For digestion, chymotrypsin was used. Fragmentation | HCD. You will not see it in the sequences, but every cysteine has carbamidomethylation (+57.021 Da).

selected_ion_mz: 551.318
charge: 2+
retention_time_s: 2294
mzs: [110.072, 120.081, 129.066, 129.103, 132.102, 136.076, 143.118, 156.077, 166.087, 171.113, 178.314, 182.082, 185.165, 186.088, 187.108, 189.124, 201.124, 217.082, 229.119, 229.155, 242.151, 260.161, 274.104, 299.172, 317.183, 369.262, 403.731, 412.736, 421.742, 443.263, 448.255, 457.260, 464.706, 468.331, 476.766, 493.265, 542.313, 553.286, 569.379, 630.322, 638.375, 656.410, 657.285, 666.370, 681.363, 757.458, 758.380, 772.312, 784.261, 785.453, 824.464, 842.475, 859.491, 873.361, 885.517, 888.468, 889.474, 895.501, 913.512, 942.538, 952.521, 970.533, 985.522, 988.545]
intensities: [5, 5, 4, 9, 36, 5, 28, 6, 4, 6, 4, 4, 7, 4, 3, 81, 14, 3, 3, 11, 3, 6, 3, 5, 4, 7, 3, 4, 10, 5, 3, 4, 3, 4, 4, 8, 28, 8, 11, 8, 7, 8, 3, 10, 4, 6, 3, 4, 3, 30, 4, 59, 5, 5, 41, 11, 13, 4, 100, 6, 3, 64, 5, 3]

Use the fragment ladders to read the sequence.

From precursor m/z 551.318 and charge 2+, the neutral mass comes to 1100.621 Da.

The y ladder begins at 19.018 (water plus a proton) and is read from the C-terminus:
y1 132.102: +113.084 = L/I
y2 189.124: +57.022 = G
y3 260.161: +71.037 = A
y4 317.183: +57.022 = G
y(n) 889.474: +572.291 = residues left unassigned
y(n) 988.545: +99.071 = V
From the last y ion to the whole peptide (MH+): 113.08 = L/I

From a start of one proton (1.007), the b ions read from the N-terminal end:
b(n) 369.262: +368.255 = residues left unassigned
b(n) 468.331: +99.069 = V
b(n) 569.379: +101.048 = T
b(n) 656.410: +87.031 = S
b(n) 785.453: +129.043 = E
b(n) 842.475: +57.022 = G
b(n) 913.512: +71.037 = A
b(n) 970.533: +57.021 = G
The gap from the last b ion to the whole peptide (MH+, less water) is 113.09, which corresponds to L/I

The complement of y 889.474 lies 156.10 from b 369.262: R

The peptide matched here is LVRVTSEGAGL; its mass is calculated as 1100.619 Da. Caveat: nothing in these steps tells L from I.

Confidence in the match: firm
Ions assigned:
ion	m/z
y1	132.10
y2	189.12
y3	260.16
y4	317.18
y9	889.47
y10	988.55
b3	369.26
b4	468.33
b5	569.38
b6	656.41
b7	785.45
b8	842.48
b8++	421.74
b9	913.51
b9++	457.26
b10	970.53
y2-H2O	171.11
y3-H2O	242.15
y4-H2O	299.17
b8-H2O	824.46
b8-H2O++	412.74
b9-H2O	895.50
b9-H2O++	448.26
b10-H2O	952.52
b10-H2O++	476.77
a2	185.17
a7	757.46
a9	885.52
a10	942.54
p-H2O++	542.31
int(GA)	129.07
int(GAG)	186.09
int(VT)	201.12
int(SE)	217.08
int(SEG)	274.10